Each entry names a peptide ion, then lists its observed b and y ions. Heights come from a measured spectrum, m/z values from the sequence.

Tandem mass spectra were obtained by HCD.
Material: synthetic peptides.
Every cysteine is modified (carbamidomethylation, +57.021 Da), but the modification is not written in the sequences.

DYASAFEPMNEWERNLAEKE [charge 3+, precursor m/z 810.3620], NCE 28
148.060: 21 "y1";
276.155: 189 "y2";
279.098: 803 "b2";
350.135: 420 "b3";
405.198: 73 "y3";
437.167: 113 "b4";
476.235: 59 "y4";
508.204: 70 "b5";
587.796: 19 "y9^2+";
589.319: 15 "y5";
655.272: 31 "b6";
709.339: 28 "y11^2+";
774.859: 27 "y12^2+";
784.315: 23 "b7";
823.386: 999 "y13^2+";
859.463: 42 "y7";
887.907: 356 "y14^2+";
961.441: 788 "y15^2+";
988.506: 46 "y8";
996.960: 414 "y16^2+";
1040.476: 683 "y17^2+";
1075.994: 527 "y18^2+";
1174.585: 20 "y9"

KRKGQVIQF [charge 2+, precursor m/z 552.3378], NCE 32
166.086: 180 "y1";
294.145: 161 "y2";
349.227: 294 "b6^2+";
405.769: 463 "b7^2+";
469.798: 999 "b8^2+";
697.447: 324 "b6";
810.531: 830 "b7"

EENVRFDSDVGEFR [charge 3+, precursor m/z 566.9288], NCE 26
175.119: 25 "y1";
254.629: 17 "y4^2+";
259.092: 56 "b2";
304.164: 83 "y5^2+";
314.656: 2 "b5^2+";
322.187: 179 "y2";
361.677: 6 "y6^2+";
373.135: 15 "b3";
388.190: 2 "b6^2+";
405.193: 11 "y7^2+";
445.704: 4 "b7^2+";
451.230: 81 "y3";
472.204: 5 "b4";
489.220: 6 "b8^2+";
508.251: 999 "y4";
536.241: 9 "y9^2+";
546.733: 36 "b9^2+";
596.267: 14 "b10^2+";
607.320: 216 "y5";
614.291: 278 "y10^2+";
663.826: 78 "y11^2+";
720.847: 310 "y12^2+";
722.347: 75 "y6";
785.368: 38 "y13^2+";
809.379: 65 "y7";
890.400: 10 "b7";
924.406: 18 "y8";
977.432: 5 "b8";
1071.474: 10 "y9";
1092.459: 57 "b9"

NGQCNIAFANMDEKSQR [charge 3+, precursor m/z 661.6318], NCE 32
172.072: 227 "b2";
175.119: 130 "y1";
259.656: 16 "y4^2+";
300.130: 295 "b3";
303.178: 58 "y2";
324.177: 42 "y5^2+";
381.691: 40 "y6^2+";
390.210: 310 "y3";
447.211: 90 "y7^2+";
460.161: 67 "b4";
504.232: 245 "y8^2+";
518.305: 197 "y4";
539.751: 458 "y9^2+";
574.204: 33 "b5";
613.285: 528 "y10^2+";
647.347: 344 "y5";
648.804: 999 "y11^2+";
687.288: 43 "b6";
705.346: 244 "y12^2+";
758.325: 46 "b7";
762.367: 557 "y13^2+";
762.374: 557 "y6";
842.383: 207 "y14^2+";
893.415: 277 "y7";
934.923: 11 "y16^2+";
1007.457: 402 "y8";
1078.495: 491 "y9";
1090.474: 13 "b10";
1225.563: 387 "y10";
1296.600: 382 "y11";
1409.684: 46 "y12";
1523.727: 15 "y13"

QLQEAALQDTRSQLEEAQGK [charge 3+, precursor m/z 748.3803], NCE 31
147.113: 196 "y1";
204.134: 656 "y2";
242.150: 506 "b2";
332.193: 285 "y3";
370.208: 207 "b3";
403.230: 395 "y4";
499.251: 54 "b4";
532.273: 215 "y5";
570.288: 47 "b5";
573.299: 40 "y10^2+";
623.823: 909 "y11^2+";
641.325: 55 "b6";
661.315: 148 "y6";
671.341: 24 "b12^2+";
681.336: 271 "y12^2+";
745.366: 620 "y13^2+";
774.399: 86 "y7";
801.908: 713 "y14^2+";
837.426: 999 "y15^2+";
872.945: 899 "y16^2+";
937.466: 803 "y17^2+";
956.474: 49 "b17^2+";
989.490: 60 "y9";
1001.495: 616 "y18^2+";
1058.037: 83 "y19^2+";
1246.639: 55 "y11";
1361.666: 46 "y12";
1489.724: 37 "y13"

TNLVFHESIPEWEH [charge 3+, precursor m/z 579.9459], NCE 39
156.077: 999 "y1";
216.098: 474 "b2";
329.182: 101 "b3";
349.151: 135 "y5^2+";
421.214: 20 "b7^2+";
428.250: 21 "b4";
449.209: 37 "y7^2+";
471.199: 194 "y3";
575.319: 12 "b5";
582.259: 118 "y9^2+";
600.241: 86 "y4";
655.794: 8 "y10^2+";
697.294: 379 "y5";
705.328: 8 "y11^2+";
712.378: 24 "b6";
810.378: 32 "y6";
841.420: 35 "b7";
897.410: 26 "y7";
928.452: 28 "b8";
1026.453: 26 "y8";
1163.512: 12 "y9"

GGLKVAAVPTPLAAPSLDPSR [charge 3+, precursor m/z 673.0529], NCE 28
175.119: 10 "y1";
348.724: 9 "b8^2+";
356.229: 12 "b4";
359.204: 323 "y3";
386.203: 252 "y7^2+";
397.250: 24 "b9^2+";
421.722: 48 "y8^2+";
447.774: 31 "b10^2+";
455.298: 43 "b5";
474.231: 20 "y4";
496.300: 25 "b11^2+";
526.335: 51 "b6";
552.842: 68 "b12^2+";
562.309: 179 "y11^2+";
587.315: 35 "y5";
588.361: 53 "b13^2+";
597.372: 105 "b7";
612.833: 7 "y12^2+";
623.880: 10 "b14^2+";
661.359: 14 "y13^2+";
674.347: 71 "y6";
696.440: 559 "b8";
771.400: 999 "y7";
793.493: 11 "b9";
842.437: 257 "y8";
894.541: 307 "b10";
913.474: 284 "y9";
1026.558: 65 "y10";
1104.678: 18 "b12";
1123.611: 155 "y11";
1175.715: 14 "b13";
1224.658: 16 "y12";
1246.752: 55 "b14"

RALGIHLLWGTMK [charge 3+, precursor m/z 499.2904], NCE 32
147.113: 297 "y1";
278.153: 141 "y2";
324.701: 999 "b6^2+";
379.201: 57 "y3";
381.243: 516 "b7^2+";
398.251: 152 "b4";
436.222: 162 "y4";
437.785: 280 "b8^2+";
493.268: 153 "y8^2+";
511.335: 919 "b5";
530.824: 53 "b9^2+";
559.335: 372 "b10^2+";
609.859: 70 "b11^2+";
622.302: 322 "y5";
648.394: 311 "b6";
735.386: 395 "y6";
761.478: 85 "b7";
848.470: 193 "y7";
874.562: 117 "b8";
985.529: 44 "y8"

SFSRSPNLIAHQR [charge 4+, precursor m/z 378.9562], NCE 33
175.119: 174 "y1";
220.622: 175 "y3^2+";
235.108: 45 "b2";
239.624: 7 "b4^2+";
256.140: 118 "y4^2+";
303.178: 199 "y2";
312.682: 48 "y5^2+";
316.851: 5 "y8^3+";
322.140: 3 "b3";
331.666: 4 "b6^2+";
369.224: 14 "y6^2+";
426.246: 4 "y7^2+";
426.906: 27 "y11^3+";
440.236: 308 "y3";
474.772: 10 "y8^2+";
475.928: 4 "y12^3+";
478.241: 43 "b4";
511.274: 999 "y4";
565.273: 15 "b5";
596.339: 5 "y10^2+";
624.358: 270 "y5";
639.855: 17 "y11^2+";
737.442: 34 "y6";
776.369: 14 "b7";
851.485: 10 "y7";
889.453: 4 "b8";
948.537: 4 "y8";
1035.569: 2 "y9"

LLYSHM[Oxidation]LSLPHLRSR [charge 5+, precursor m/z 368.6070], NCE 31
175.119: 89 "y1";
227.175: 49 "b2";
255.821: 56 "y6^3+";
262.151: 35 "y2";
266.172: 33 "y4^2+";
334.701: 185 "y5^2+";
383.228: 999 "y6^2+";
418.252: 21 "y3";
439.770: 160 "y7^2+";
454.919: 174 "y11^3+";
483.286: 373 "y8^2+";
483.930: 140 "y12^3+";
531.336: 75 "y4";
538.284: 38 "y13^3+";
539.828: 501 "y9^2+";
613.345: 227 "y10^2+";
668.395: 21 "y5";
681.875: 17 "y11^2+";
725.391: 10 "y12^2+";
765.448: 44 "y6";
965.564: 5 "y8"